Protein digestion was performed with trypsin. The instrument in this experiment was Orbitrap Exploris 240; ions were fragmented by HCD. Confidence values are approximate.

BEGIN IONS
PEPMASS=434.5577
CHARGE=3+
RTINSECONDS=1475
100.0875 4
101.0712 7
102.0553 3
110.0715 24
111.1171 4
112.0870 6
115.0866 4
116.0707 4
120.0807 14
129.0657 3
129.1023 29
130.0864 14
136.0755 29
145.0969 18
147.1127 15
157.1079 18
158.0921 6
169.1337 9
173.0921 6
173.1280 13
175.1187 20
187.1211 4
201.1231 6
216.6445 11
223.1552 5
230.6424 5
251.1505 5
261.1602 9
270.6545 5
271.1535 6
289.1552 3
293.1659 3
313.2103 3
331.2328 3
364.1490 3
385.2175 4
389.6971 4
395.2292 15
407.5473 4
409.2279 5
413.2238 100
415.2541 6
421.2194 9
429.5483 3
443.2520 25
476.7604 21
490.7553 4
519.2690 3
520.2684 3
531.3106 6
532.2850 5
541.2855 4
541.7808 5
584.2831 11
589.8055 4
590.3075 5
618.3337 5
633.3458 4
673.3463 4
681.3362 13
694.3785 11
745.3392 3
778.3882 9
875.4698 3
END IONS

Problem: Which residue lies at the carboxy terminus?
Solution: R = arginine.

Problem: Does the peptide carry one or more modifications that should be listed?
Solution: Modified: yes (oxidation on M8).

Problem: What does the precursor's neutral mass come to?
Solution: Using (m/z − 1.00728) × 3, the mass is 1300.651 Da.

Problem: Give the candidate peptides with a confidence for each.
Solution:
#1 RRFPPYYM[Oxidation]R, probability 99%

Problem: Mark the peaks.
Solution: 175.12 -> y1; 745.34 -> y5; 313.21 -> b2; 157.11 -> b2++; 230.64 -> b3++; 409.23 -> b6++; 490.76 -> b7++; 158.09 -> y1-NH3; 421.22 -> y3-CH4SO; 584.28 -> y4-CH4SO; 681.34 -> y5-CH4SO; 778.39 -> y6-CH4SO; 443.25 -> b3-NH3; 270.65 -> b4-NH3++; 413.22 -> parent-CH4SO+++; 112.09 -> imm(R-NH3); 120.08 -> imm(F); 136.08 -> imm(Y)

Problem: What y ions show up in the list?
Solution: y1 and y5.

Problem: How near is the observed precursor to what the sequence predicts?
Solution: Theory gives m/z 434.5572; the error is then +1.1 ppm.

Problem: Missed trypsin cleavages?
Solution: No cut occurred after R1 and R2, so the count is 2.

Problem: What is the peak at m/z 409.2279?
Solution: The signal at m/z 409.2279 corresponds to b6++, namely the first 6 residues (RRFPPY), charge 2+.